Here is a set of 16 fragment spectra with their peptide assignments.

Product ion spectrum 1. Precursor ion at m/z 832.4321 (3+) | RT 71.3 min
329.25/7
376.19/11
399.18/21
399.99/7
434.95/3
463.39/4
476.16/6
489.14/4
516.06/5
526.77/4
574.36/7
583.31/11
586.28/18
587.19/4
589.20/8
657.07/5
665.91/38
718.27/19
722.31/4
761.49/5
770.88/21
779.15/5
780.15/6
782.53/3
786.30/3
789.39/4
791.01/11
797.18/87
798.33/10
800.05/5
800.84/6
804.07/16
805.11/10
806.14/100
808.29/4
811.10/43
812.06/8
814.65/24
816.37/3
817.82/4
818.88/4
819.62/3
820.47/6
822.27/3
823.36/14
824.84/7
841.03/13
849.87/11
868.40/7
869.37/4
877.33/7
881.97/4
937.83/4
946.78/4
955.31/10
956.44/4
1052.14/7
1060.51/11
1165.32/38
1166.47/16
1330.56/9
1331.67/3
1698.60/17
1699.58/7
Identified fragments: y1 = 376.19 | y5^2 = 399.18 | y2 = 489.14 | b10^2 = 526.77 | b11-H2O^2 = 574.36 | b11^2 = 583.31 | y3 = 586.28 | y3 M+1 = 587.19 | y10^2 = 665.91 | y11^2 = 722.31 | b14^2 = 770.88 | b6 = 780.15 | y5 = 797.18 | y5 M+1 = 798.33 | b15^2 = 814.65 | b16-H2O^2 = 841.03 | b16^2 = 849.87 | y6 = 868.40 | y6 M+1 = 869.37 | y7 or b18^2 = 955.31 | b20^2 = 1060.51 | b11 = 1165.32 | b11 M+1 = 1166.47 | y10 = 1330.56 | y10 M+1 = 1331.67 | b16 = 1698.60 | b16 M+1 = 1699.58
Candidate peptides:
- (tmt)-DGGSFSGTGGLPDYSAPNPIK(tmt): near certain
Backbone bonds with an ion: 9 of 20 | From protein: Extracellular sulfatase Sulf-2 (Sulf2, Q8CFG0)

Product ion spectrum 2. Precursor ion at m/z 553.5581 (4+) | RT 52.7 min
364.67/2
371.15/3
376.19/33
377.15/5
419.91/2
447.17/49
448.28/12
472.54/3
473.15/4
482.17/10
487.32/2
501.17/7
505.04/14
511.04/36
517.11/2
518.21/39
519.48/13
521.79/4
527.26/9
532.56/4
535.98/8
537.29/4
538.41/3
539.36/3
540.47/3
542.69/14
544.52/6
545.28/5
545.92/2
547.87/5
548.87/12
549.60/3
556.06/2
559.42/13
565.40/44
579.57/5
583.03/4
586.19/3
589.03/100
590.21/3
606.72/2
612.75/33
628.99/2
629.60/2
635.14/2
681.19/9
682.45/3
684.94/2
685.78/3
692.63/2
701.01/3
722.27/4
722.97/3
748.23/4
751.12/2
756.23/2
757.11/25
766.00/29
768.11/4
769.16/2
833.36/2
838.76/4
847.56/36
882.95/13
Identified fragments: y1 = 376.19 | y1 M+1 = 377.15 | y2 = 447.17 | y2 M+1 = 448.28 | b2-NH3 or b9^3 = 482.17 | b10^3 = 511.04 | y3 = 518.21 | b11^3 = 565.40 | b12^3 = 589.03 | b13^3 = 612.75 | y4 = 681.19 | b10^2 = 766.00 | b11^2 = 847.56 | b12^2 = 882.95
Candidate peptides:
- (tmt)-RLNDRIEMWSYAAK(tmt): near certain
Backbone bonds with an ion: 4 of 13 | From protein: Golgi apparatus protein 1 (Glg1, Q61543)

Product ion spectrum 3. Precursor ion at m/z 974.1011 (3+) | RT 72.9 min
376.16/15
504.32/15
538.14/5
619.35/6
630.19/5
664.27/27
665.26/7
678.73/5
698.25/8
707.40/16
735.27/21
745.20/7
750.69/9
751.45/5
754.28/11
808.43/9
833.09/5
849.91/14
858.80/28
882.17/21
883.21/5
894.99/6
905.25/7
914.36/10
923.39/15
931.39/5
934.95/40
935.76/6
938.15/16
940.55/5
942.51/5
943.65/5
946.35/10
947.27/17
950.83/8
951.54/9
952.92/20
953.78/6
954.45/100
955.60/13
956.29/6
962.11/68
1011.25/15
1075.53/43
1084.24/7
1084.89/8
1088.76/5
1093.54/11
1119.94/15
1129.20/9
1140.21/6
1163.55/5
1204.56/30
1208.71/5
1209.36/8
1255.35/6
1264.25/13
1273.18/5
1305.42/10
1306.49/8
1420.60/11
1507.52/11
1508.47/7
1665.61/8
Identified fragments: y1 = 376.16 | y2 = 504.32 | b4 = 630.19 | y3 = 664.27 | y3 M+1 = 665.26 | y9^2 = 678.73 | y10^2 = 707.40 | y4 = 735.27 | y11^2 = 750.69 | b12^2 = 754.28 | y12^2 = 808.43 | y13-H2O^2 = 849.91 | y13^2 = 858.80 | y5 or b15-H2O^2 = 882.17 | b6 = 905.25 | y14-H2O^2 = 914.36 | y14^2 = 923.39 | b16-H2O^2 = 946.35 | b7 = 962.11 | y6 = 1011.25 | b8 = 1075.53 | b18^2 = 1093.54 | b19-H2O^2 = 1119.94 | b19^2 = 1129.20 | b9 = 1204.56 | y8 = 1255.35 | b21^2 = 1273.18 | b10 = 1305.42 | b10 M+1 = 1306.49 | b11 = 1420.60 | b12 = 1507.52 | b12 M+1 = 1508.47 | b14 = 1665.61
Candidate peptides:
- (tmt)-GTELDC(cam)GIETDSGTDEEM(ox)AC(cam)QK(tmt): near certain
Backbone bonds with an ion: 15 of 21 | From protein: Caspase-3 (Casp3, P70677)

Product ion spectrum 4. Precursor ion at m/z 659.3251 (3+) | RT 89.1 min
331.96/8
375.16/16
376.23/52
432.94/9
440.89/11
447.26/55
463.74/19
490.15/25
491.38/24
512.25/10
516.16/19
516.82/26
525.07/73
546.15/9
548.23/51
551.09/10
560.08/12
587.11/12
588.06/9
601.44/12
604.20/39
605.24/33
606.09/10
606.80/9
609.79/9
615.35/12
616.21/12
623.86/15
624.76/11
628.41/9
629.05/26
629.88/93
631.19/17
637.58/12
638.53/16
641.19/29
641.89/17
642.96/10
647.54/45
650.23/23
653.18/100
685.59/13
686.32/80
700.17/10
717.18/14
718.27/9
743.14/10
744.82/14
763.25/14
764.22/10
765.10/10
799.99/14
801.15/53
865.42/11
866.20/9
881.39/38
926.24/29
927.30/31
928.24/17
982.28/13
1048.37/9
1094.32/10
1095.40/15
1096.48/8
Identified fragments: y3 = 375.16 | b8^2 = 548.23 | y11^2 = 647.54 | b11^2 = 744.82 | y7 = 881.39
Candidate peptides:
- (tmt)-FFSANEGLDDYLEAR: very likely
Backbone bonds with an ion: 4 of 14 | From protein: Transmembrane protein 151A (Tmem151a, Q6GQT5)

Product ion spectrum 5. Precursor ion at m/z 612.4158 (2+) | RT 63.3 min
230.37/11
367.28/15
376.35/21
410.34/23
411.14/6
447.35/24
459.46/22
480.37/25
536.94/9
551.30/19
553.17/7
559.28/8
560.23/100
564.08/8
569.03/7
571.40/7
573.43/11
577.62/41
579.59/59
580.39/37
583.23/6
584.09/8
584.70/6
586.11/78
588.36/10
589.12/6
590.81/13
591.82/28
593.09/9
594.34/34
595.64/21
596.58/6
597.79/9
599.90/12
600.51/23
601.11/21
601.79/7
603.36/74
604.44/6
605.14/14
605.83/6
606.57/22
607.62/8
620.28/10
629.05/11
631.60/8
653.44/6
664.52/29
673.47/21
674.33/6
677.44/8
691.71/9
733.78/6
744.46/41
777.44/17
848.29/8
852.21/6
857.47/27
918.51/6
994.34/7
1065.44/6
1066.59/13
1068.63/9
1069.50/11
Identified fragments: b1 = 367.28 | y1 = 376.35 | y2 = 447.35 | b2 = 480.37 | b3 = 551.30 | y3 = 560.23 | prec-H2O^2 = 603.36 | b4 = 664.52 | y4 = 673.47 | y4 M+1 = 674.33 | y5 = 744.46 | b5 = 777.44 | y6 = 857.47
Candidate peptides:
- (tmt)-HLAILAK(tmt): near certain
Backbone bonds with an ion: 6 of 6 | From protein: Thioredoxin domain-containing protein 9 (Txndc9, Q9CQ79)

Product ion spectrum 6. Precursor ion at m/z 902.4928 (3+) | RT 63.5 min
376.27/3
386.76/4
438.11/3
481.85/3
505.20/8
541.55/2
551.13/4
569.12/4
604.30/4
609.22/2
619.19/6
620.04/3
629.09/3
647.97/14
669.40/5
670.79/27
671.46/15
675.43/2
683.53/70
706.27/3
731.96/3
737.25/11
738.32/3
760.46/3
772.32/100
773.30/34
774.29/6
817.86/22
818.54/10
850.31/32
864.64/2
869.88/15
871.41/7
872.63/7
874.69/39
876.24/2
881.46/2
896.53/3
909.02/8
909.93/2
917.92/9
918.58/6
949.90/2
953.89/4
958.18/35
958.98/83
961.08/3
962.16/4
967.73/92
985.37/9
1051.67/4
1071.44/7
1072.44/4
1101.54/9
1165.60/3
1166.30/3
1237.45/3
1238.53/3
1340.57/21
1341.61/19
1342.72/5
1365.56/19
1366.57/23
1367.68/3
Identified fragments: y1 = 376.27 | y2 = 505.20 | y3 = 604.30 | b3 = 609.22 | b8^2 = 619.19 | b9^2 = 647.97 | y11^2 = 670.79 | y4 = 675.43 | b10^2 = 683.53 | y12^2 = 706.27 | b11^2 = 731.96 | b4 = 737.25 | b4 M+1 = 738.32 | b12^2 = 760.46 | y5 = 772.32 | y5 M+1 = 773.30 | b13^2 = 817.86 | y6 = 871.41 | b14^2 = 874.69 | b15-H2O^2 = 909.02 | b15^2 = 917.92 | b16-NH3^2 or b16-H2O^2 = 958.98 | b16^2 = 967.73 | y17^2 = 985.37 | y8 = 1071.44 | y8 M+1 = 1072.44 | b19^2 = 1101.54 | b20^2 = 1165.60 | b8 = 1237.45 | y11 = 1340.57 | y11 M+1 = 1341.61 | b10 = 1365.56
Candidate peptides:
- (tmt)-LHEQPQFQGAPGDLSVPAVEK(tmt): near certain
Backbone bonds with an ion: 15 of 20 | From protein: Regulating synaptic membrane exocytosis protein 2 (Rims2, Q9EQZ7)

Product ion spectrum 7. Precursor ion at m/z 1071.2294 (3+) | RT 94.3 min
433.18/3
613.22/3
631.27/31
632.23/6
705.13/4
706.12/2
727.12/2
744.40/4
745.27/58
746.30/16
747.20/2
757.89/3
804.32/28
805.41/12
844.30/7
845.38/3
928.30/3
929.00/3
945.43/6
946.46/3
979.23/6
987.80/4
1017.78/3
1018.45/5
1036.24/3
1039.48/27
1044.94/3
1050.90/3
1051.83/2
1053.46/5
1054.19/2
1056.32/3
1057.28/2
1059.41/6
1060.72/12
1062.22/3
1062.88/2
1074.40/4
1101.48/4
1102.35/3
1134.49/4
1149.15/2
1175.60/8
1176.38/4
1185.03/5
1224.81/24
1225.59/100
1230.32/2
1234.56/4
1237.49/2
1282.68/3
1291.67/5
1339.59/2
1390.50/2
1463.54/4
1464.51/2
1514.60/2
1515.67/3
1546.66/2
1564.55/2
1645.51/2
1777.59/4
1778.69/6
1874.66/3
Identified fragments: y2 = 433.18 | y4-H2O = 613.22 | y4 = 631.27 | y4 M+1 = 632.23 | b4 = 705.13 | b4 M+1 = 706.12 | y5 = 745.27 | y5 M+1 = 746.30 | b12^2 = 757.89 | b5 = 804.32 | b5 M+1 = 805.41 | y6 = 844.30 | y6 M+1 = 845.38 | y7 = 945.43 | y7 M+1 = 946.46 | b16^2 = 987.80 | b17-H2O^2 = 1060.72 | y8 = 1074.40 | b8 = 1101.48 | b8 M+1 = 1102.35 | b19-H2O^2 = 1175.60 | b20-H2O^2 = 1224.81 | y9 = 1237.49 | b22^2 = 1339.59 | b12 = 1514.60
Candidate peptides:
- (tmt)-TNLFVPTVEANVETETYETVNPTGK(tmt): near certain
Backbone bonds with an ion: 12 of 24 | From protein: Protocadherin 17 (Pcdh17, Q5HZI5)

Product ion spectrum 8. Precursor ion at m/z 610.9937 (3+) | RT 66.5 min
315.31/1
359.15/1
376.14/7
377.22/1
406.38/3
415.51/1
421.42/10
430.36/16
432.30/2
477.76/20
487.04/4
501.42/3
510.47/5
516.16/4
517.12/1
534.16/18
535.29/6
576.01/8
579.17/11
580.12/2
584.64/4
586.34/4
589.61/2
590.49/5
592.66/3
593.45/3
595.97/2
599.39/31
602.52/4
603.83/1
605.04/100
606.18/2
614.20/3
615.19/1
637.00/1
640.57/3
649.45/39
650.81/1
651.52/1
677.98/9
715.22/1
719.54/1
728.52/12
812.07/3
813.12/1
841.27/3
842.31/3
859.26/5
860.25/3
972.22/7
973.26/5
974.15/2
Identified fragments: y1 = 376.14 | y1 M+1 = 377.22 | y6-H2O^2 or y6-NH3^2 = 421.42 | y6^2 = 430.36 | b7-H2O^2 = 477.76 | y3-H2O = 516.16 | y3-H2O M+1 = 517.12 | y3 = 534.16 | b9^2 = 592.66 | prec-H2O^3 = 605.04 | b4 = 614.20 | b4 M+1 = 615.19 | b10^2 = 649.45 | b11^2 = 677.98 | b12^2 or y12-NH3^2 = 728.52 | y6 = 859.26 | y6 M+1 = 860.25 | b7 = 972.22 | b7 M+1 = 973.26
Candidate peptides:
- (tmt)-EAPSPTC(cam)PDLGTK(tmt): near certain
Backbone bonds with an ion: 6 of 12 | From protein: E3 SUMO-protein ligase CBX4 (Cbx4, O55187)

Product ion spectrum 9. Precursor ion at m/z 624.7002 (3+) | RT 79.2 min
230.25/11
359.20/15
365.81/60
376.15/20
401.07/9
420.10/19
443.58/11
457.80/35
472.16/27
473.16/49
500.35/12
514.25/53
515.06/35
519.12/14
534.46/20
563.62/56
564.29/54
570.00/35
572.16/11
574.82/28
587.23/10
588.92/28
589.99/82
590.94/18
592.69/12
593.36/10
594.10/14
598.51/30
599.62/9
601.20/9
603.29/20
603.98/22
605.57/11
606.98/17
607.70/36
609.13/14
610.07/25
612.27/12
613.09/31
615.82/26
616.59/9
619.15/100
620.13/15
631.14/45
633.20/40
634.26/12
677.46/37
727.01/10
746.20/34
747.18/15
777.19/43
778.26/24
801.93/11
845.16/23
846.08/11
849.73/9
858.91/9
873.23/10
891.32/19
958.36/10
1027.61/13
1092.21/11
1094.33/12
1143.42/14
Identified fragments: b4^2 = 365.81 | b5^2 = 401.07 | y4 = 420.10 | b6^2 = 457.80 | b7^2 = 514.25 | y5 = 519.12 | b8^2 = 563.62 | y11^2 = 572.16 | a3 = 587.23 | y6 = 633.20 | y6 M+1 = 634.26 | b10^2 = 677.46 | b11^2 = 727.01 | y7 = 746.20 | y7 M+1 = 747.18 | y8 = 845.16 | y8 M+1 = 846.08 | b14^2 = 849.73 | y9 = 958.36 | b7 = 1027.61
Candidate peptides:
- (tmt)-RTQDALIVLNVSGTR: near certain
Backbone bonds with an ion: 9 of 14 | From protein: A-type voltage-gated potassium channel KCND2 (Kcnd2, Q9Z0V2)

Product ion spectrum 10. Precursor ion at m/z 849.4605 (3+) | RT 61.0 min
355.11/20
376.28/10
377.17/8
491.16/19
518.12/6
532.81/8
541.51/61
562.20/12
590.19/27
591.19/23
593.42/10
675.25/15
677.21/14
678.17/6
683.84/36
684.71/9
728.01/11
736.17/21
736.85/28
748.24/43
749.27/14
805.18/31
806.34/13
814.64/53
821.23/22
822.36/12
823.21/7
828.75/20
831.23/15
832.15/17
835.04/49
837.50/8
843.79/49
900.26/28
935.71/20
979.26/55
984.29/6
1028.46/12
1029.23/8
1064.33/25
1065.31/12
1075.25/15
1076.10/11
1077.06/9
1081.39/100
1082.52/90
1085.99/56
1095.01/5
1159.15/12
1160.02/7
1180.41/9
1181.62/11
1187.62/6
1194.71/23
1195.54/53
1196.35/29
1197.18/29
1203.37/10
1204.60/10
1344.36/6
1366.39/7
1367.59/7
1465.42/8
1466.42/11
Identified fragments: y1 = 376.28 | b2 = 491.16 | y7^2 = 541.51 | a3 = 562.20 | b3 = 590.19 | b9-H2O^2 = 593.42 | b4 = 677.21 | b4 M+1 = 678.17 | b10^2 = 683.84 | y10^2 = 736.85 | b5 = 748.24 | b5 M+1 = 749.27 | y5 = 821.23 | y5 M+1 = 822.36 | b6-H2O = 831.23 | y13^2 = 900.26 | y14^2 = 935.71 | y15^2 = 979.26 | y6 = 984.29 | y16^2 = 1028.46 | b8 = 1075.25 | b8 M+1 = 1076.10 | y7 = 1081.39 | b17^2 or y17^2 = 1085.99 | y8 = 1180.41 | b9 = 1203.37 | b10 = 1366.39 | b11 = 1465.42
Candidate peptides:
- (tmt)-FNVSATPEQYVPYSTTRK(tmt): near certain
Backbone bonds with an ion: 11 of 17 | From protein: NADH dehydrogenase [ubiquinone] 1 alpha subcomplex subunit 12 (Ndufa12, Q7TMF3)

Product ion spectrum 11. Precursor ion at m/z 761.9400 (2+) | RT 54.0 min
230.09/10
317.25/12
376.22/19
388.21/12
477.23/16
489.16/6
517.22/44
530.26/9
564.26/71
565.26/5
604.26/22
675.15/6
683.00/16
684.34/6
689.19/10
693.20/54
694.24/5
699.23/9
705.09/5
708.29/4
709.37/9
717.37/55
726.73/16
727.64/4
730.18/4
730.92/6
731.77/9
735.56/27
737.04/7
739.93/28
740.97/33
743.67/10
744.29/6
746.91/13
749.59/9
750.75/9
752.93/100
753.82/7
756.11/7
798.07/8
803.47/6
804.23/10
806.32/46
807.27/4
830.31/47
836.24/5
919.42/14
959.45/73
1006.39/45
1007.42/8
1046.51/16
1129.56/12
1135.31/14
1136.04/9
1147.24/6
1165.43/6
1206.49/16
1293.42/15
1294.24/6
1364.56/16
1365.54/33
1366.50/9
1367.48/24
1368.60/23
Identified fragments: b1 = 317.25 | y1 = 376.22 | b2 = 388.21 | y2 = 477.23 | a3 = 489.16 | b3 = 517.22 | y3 = 564.26 | y3 M+1 = 565.26 | b4 = 604.26 | y4 = 693.20 | y4 M+1 = 694.24 | b5-H2O = 699.23 | b5 = 717.37 | prec-H2O^2 = 752.93 | y5 = 806.32 | y5 M+1 = 807.27 | b6 = 830.31 | y6 = 919.42 | b7 = 959.45 | y7 = 1006.39 | y7 M+1 = 1007.42 | b8 = 1046.51 | b9-H2O = 1129.56 | y8 = 1135.31 | y9 = 1206.49
Candidate peptides:
- (tmt)-SAESLLESTK(tmt): near certain
Backbone bonds with an ion: 9 of 9 | From protein: Sorbin and SH3 domain-containing protein 1 (Sorbs1, Q62417)

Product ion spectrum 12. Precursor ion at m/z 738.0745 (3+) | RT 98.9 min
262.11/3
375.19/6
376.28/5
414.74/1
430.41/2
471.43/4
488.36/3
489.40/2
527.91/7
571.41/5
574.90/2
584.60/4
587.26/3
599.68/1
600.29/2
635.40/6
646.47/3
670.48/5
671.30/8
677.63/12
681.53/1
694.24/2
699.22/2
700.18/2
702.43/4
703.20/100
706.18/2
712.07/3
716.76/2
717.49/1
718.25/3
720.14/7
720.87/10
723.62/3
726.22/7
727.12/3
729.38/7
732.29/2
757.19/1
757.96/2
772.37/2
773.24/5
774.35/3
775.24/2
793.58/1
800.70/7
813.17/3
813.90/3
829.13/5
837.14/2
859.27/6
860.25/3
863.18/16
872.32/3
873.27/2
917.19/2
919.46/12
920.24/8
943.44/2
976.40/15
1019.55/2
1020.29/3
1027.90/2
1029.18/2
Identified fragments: y2 = 262.11 | y3 = 375.19 | y4 = 488.36 | y5 = 587.26 | b10^2 = 635.40 | y13^2 = 677.63 | b4 = 699.22 | b12^2 = 720.87 | y6 = 773.24 | y6 M+1 = 774.35 | b5 = 859.27 | b5 M+1 = 860.25 | b14^2 = 863.18 | y7 = 872.32 | y7 M+1 = 873.27 | b15^2 = 919.46 | y8 = 943.44 | b16^2 = 976.40 | b17^2 = 1019.55
Candidate peptides:
- (tmt)-LEVQC(cam)PQGGAAVWVLLSR: very likely
Backbone bonds with an ion: 10 of 17 | From protein: Calpain-7 (Capn7, Q9R1S8)

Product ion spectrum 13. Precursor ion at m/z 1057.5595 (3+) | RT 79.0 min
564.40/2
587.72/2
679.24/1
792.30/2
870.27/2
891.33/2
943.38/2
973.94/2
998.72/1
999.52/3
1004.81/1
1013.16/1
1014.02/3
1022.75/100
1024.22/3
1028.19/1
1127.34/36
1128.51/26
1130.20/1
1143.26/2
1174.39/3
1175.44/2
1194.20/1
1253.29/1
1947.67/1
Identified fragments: b10^2 = 564.40 | y4 = 679.24 | y5 = 792.30 | y6 = 891.33 | b8 = 943.38 | y16^2 = 973.94 | y17^2 = 1022.75 | b10 = 1127.34 | b10 M+1 = 1128.51 | y9 = 1174.39 | y9 M+1 = 1175.44
Candidate peptides:
- (tmt)-DASPANTGLAPPPTADQYPSVVLSTDK(tmt): very likely
Backbone bonds with an ion: 7 of 26 | From protein: HECT domain E3 ubiquitin protein ligase 4 (Hectd4, E9Q2E4)

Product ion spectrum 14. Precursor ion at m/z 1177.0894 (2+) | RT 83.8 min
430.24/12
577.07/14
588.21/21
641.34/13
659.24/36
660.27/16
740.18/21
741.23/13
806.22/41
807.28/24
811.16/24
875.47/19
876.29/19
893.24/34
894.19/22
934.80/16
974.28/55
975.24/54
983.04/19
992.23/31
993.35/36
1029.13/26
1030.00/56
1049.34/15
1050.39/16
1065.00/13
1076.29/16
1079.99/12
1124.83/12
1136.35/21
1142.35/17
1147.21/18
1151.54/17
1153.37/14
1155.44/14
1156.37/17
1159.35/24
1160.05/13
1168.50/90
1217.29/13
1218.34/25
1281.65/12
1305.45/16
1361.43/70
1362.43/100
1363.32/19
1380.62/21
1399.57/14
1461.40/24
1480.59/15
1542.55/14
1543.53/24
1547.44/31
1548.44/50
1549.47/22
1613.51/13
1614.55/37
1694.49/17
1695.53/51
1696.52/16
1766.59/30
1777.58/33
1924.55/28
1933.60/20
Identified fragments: y5 = 577.07 | b4 = 588.21 | b5 = 659.24 | b5 M+1 = 660.27 | y6 = 740.18 | b6 = 806.22 | b6 M+1 = 807.28 | y7 = 811.16 | b7-NH3 = 876.29 | b7 = 893.24 | b7 M+1 = 894.19 | y8 = 974.28 | b8 = 992.23 | b9 = 1049.34 | b10 = 1136.35 | y10-H2O = 1142.35 | y11 = 1217.29 | y13 = 1361.43 | b14 = 1542.55 | y15 = 1547.44 | b15 = 1613.51 | y16 = 1694.49
Candidate peptides:
- (tmt)-ISGTAFSVGSGSVYAYGVMDR: near certain
Backbone bonds with an ion: 11 of 20 | From protein: Proteasome subunit beta type-5 (Psmb5, O55234)

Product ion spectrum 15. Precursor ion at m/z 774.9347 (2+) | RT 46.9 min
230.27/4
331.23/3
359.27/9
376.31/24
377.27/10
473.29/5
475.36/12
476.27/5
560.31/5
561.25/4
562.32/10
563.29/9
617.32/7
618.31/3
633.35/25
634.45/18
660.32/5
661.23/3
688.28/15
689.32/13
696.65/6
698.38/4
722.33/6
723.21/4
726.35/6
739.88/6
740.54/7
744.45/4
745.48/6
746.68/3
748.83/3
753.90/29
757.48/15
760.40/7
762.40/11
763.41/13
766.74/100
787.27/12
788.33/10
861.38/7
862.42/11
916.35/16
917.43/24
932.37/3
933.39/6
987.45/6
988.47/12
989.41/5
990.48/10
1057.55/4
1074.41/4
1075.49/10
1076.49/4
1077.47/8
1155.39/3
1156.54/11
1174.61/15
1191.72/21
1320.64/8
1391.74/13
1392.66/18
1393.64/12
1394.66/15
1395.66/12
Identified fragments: a1 = 331.23 | b1 or y1-NH3 = 359.27 | y1 = 376.31 | b2 = 473.29 | y2 = 475.36 | b3 = 560.31 | y3 = 562.32 | b4 = 617.32 | b4 M+1 = 618.31 | y4 = 633.35 | a5 = 660.32 | b5 = 688.28 | y5-H2O = 744.45 | y5-NH3 = 745.48 | y5 = 762.40 | prec-NH3^2 = 766.74 | b6 = 787.27 | y6 = 861.38 | b7 = 916.35 | y7 = 932.37 | b8 = 987.45 | b9-NH3 = 1057.55 | b9 = 1074.41 | b10-H2O = 1155.39 | b10-NH3 = 1156.54
Candidate peptides:
- (tmt)-ENSGAVEASVK(tmt): near certain
Backbone bonds with an ion: 9 of 10 | From protein: Protein virilizer homolog (Virma, A2AIV2)

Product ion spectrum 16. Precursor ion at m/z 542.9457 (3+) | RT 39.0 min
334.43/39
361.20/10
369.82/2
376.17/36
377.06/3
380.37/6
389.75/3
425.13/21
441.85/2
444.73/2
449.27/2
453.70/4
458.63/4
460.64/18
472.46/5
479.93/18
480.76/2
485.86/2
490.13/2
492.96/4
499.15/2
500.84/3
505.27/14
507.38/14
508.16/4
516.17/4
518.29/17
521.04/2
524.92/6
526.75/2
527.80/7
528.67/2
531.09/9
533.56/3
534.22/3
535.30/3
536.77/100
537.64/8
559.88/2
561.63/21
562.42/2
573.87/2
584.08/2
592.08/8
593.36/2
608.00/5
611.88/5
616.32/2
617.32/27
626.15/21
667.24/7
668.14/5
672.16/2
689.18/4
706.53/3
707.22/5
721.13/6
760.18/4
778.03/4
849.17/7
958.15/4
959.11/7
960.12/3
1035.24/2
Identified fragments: b4^2 = 361.20 | y1 = 376.17 | y1 M+1 = 377.06 | y5^2 = 389.75 | b5^2 = 425.13 | y6^2 = 453.70 | b6^2 = 460.64 | y2 = 505.27 | b7^2 = 518.29 | prec-H2O^3 = 536.77 | b8^2 = 561.63 | y3 = 592.08 | b3 = 608.00 | b9-H2O^2 = 617.32 | b9^2 = 626.15 | y4-H2O = 689.18 | y4 = 707.22 | b4 = 721.13 | b5 = 849.17 | b7 = 1035.24
Candidate peptides:
- (tmt)-SC(cam)MLQADSEK(tmt): near certain
Backbone bonds with an ion: 7 of 9

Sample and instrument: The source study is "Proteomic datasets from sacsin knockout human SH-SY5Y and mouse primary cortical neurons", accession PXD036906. The sample under study is from Mus musculus. The proteins had been digested by trypsin. The fragmentation method was CID. Fragment masses are of low resolution, good to about 0.5 m/z.